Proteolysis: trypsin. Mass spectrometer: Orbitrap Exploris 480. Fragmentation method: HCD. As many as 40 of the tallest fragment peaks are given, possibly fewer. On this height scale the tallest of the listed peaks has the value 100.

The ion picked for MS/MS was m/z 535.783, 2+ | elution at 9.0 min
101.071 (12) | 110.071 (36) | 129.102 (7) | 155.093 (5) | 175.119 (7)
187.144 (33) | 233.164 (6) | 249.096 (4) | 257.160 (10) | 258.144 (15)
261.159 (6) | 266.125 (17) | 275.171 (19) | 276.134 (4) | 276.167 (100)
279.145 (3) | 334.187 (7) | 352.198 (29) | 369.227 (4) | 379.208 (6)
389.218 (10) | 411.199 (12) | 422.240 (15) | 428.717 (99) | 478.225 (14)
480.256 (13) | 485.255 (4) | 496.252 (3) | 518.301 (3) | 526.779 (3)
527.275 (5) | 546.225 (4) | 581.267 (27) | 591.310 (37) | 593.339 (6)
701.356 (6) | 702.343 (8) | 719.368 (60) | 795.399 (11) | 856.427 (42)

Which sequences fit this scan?
TIHQISDTR
Match confidence: firm
Competing matches: none

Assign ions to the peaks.
  175.12 y1
  276.17 y2
  478.23 y4
  591.31 y5
  719.37 y6
  856.43 y7
  428.72 y7 2+
  485.26 y8 2+
  352.20 b3
  480.26 b4
  593.34 b5
  795.40 b7
  701.36 y6-H2O
  702.34 y6-NH3
  334.19 b3-H2O
  187.14 a2
  526.78 precursor-H2O 2+
  527.28 precursor-NH3 2+
  266.13 internal-HQ
  379.21 internal-IHQ
  101.07 imm Q
  110.07 imm H

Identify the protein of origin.
Glycosyl transferase family 2 (Amuc_1582, B2ULL5), residues 144 to 152.

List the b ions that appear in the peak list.
b3, b4, b5 and b7.